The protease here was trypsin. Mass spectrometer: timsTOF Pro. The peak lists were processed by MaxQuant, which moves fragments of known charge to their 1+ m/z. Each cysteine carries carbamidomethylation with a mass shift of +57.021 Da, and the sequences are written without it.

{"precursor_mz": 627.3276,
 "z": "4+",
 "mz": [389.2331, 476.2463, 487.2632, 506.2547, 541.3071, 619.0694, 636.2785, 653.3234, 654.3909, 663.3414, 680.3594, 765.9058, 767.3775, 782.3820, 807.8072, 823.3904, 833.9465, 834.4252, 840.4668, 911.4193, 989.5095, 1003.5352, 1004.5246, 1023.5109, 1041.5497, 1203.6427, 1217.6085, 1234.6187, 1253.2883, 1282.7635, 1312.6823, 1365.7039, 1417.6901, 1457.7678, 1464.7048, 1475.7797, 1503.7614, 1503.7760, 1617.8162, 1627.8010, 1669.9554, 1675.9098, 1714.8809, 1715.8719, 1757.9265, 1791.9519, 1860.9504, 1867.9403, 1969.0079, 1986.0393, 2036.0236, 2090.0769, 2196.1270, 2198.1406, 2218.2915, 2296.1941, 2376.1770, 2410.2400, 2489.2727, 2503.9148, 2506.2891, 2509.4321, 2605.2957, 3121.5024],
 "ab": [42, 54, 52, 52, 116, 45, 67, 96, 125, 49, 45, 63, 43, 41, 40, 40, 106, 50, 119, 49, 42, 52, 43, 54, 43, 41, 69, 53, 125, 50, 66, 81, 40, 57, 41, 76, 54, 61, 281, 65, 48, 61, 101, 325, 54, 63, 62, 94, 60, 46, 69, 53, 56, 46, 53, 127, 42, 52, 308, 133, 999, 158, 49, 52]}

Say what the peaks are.
541.31 [y5]; 654.39 [y6 +I]; 840.47 [y7 +W]; 1003.54 [y8 +Y]; 833.95 [y13^2+]; 1867.94 [y15 +SN]; 1969.01 [y16 +T]; 1041.55 [y17^2+ +L]; 2196.13 [y18 +N]; 1203.64 [b11]; 1503.78 [b13 +YH]; 823.39 [b8-NH3]; 1475.78 [a13]; 2506.29 [parent]

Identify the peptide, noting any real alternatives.
- PNVNLTSNHLLYHYWIAVSHK	99%

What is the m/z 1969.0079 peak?
m/z 1969.0079 is identified as y16, representing the last 16 residues (TSNHLLYHYWIAVSHK), charge 1+.